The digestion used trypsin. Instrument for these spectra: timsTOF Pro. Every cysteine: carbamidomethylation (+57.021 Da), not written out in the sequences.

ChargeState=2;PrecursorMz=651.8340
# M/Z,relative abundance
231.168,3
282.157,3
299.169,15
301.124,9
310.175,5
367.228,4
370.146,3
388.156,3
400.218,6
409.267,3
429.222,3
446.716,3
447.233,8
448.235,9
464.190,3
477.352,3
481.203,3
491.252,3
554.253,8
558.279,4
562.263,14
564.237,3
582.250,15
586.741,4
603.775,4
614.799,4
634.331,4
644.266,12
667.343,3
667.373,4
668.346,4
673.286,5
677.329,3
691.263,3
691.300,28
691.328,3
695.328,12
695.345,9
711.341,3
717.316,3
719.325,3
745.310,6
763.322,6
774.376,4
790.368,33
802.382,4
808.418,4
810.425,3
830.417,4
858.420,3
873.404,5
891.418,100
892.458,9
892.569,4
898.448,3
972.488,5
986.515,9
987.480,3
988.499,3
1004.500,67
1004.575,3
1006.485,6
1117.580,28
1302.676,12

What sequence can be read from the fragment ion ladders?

The precursor has m/z 651.8340 and charge 2+, which gives a neutral mass of 1301.653 Da.

y-ion ladder, read starting at the C-terminus, from H2O plus a proton (19.018):
y2 310.175: +291.157 = a gap (could be K + Y, in either order)
y3 447.233: +137.058 = H
y4 562.263: +115.030 = D
y5 691.300: +129.037 = E
y6 790.368: +99.068 = V
y7 891.418: +101.050 = T
y8 1004.500: +113.082 = L/I
y9 1117.580: +113.080 = L/I
Final y -> MH+: 185.08 = a gap (could be A + N, or G + Q, in either order)

Partial sequence: (185.08 Da)LLTVEDH(291.157 Da). L = Leu or Ile.

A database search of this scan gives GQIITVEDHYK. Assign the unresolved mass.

185.08 Da is GQ, whose residues add up to 185.080.
291.157 Da is YK, whose residues add up to 291.158.
Whole peptide: calculated 1301.662 Da, measured 1301.653.

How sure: very high, 99%
Fragment matches:
- 299.169: b3
- 310.175: y2
- 429.222: y3-H2O
- 447.233: y3
- 481.203: internal VEDH
- 562.263: y4
- 673.286: y5-H2O
- 691.300: y5
- 790.368: y6
- 873.404: y7-H2O
- 891.418: y7
- 987.480: y8-NH3
- 1004.500: y8
- 1117.580: y9